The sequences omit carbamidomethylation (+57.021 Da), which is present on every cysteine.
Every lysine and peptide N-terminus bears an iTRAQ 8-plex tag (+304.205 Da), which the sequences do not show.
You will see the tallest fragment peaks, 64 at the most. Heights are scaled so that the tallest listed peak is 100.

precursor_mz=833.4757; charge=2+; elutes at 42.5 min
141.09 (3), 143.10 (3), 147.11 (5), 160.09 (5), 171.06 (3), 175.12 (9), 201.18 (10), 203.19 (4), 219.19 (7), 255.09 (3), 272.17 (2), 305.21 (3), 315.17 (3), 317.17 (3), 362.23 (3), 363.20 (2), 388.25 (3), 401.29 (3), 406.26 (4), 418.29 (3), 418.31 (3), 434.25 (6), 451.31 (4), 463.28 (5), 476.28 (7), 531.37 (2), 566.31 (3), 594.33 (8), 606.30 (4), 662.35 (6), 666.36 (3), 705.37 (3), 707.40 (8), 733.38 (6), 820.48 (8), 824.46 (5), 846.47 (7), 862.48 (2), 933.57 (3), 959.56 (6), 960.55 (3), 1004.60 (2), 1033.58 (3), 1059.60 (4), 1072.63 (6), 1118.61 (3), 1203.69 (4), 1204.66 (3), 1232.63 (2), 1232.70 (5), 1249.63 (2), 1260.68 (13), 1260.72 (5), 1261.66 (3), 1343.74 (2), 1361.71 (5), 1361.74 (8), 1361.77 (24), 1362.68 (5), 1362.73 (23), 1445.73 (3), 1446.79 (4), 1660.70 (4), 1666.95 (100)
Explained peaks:
175.12 y1 +R
363.20 y3 +TS
476.28 y4 +I
662.35 y6 +GE
733.38 y7 +A
846.47 y8 +L
959.56 y9 +L
1072.63 y10 +I
1203.69 y11 +M
1260.68 y12 +G
406.26 b1 +T
463.28 b2 +G
594.33 b3 +M
707.40 b4 +I
820.48 b5 +L
933.57 b6 +L
1004.60 b7 +A
824.46 p-H2O²⁺
305.21 cleaved tag
Proposed peptide: TGMILLAGEITSR - 99%
Calculated monoisotopic mass: 1664.9438 Da | Share of listed intensity explained: 27% | Residues whose order the peaks leave open: G8-E9, T11-S12

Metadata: The sample originates from Mus musculus. Sample conditions: material: cultured fibroblast cells; time: 24 h treatment; medium: DMEM with 10% fetal bovine serum; mixed in run: normal NIH-3T3 and Ras-transformed NIH-3T3 cells treated with vehicle (DMSO), geldanamycin, PU-H71 or pochoxime A. Proteolysis: trypsin. Spectra from TripleTOF 5600.